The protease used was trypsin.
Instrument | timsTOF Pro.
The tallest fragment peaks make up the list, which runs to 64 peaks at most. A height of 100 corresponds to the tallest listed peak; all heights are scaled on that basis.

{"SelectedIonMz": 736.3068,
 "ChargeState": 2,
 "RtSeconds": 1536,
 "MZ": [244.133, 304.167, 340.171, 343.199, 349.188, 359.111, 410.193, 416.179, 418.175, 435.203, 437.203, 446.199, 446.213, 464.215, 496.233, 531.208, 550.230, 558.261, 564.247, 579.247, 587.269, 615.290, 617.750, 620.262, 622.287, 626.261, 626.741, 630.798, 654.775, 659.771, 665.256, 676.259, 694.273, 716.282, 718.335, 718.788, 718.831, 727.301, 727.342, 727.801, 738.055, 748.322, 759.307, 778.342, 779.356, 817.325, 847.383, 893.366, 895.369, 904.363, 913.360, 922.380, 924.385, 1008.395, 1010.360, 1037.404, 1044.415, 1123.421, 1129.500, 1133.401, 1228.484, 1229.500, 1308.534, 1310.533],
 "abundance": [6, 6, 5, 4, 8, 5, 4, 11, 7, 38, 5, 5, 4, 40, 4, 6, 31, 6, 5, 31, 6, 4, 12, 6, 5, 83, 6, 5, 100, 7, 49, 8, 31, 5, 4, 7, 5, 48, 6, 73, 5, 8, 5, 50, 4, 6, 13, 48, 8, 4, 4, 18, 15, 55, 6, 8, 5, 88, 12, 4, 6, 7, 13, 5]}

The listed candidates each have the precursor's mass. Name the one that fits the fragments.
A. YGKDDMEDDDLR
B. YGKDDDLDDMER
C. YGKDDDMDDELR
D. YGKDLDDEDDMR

B = YGKDDDLDDMER. Match counts for b and y ions: 9 for A, 16 for B, 11 for C and 8 for D.

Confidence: 99%
Explained peaks: y(3) = 435.203; y(4) = 550.230; y(5) = 665.256; y(6) = 778.342; y(7) = 893.366; y(8) = 1008.395; y(9) = 1123.421; y(10)++ = 626.261; y(11) = 1308.534; y(11)++ = 654.775; b(3) = 349.188; b(4) = 464.215; b(5) = 579.247; b(6) = 694.273; b(8) = 922.380; b(9) = 1037.404; y(3)-NH3 = 418.175; y(10)-NH3++ = 617.750; b(4)-H2O = 446.199; b(6)-H2O = 676.259; b(8)-H2O = 904.363; p-H2O++ = 727.301; int. GKDD = 416.179; p-H2O++ M+1 = 727.801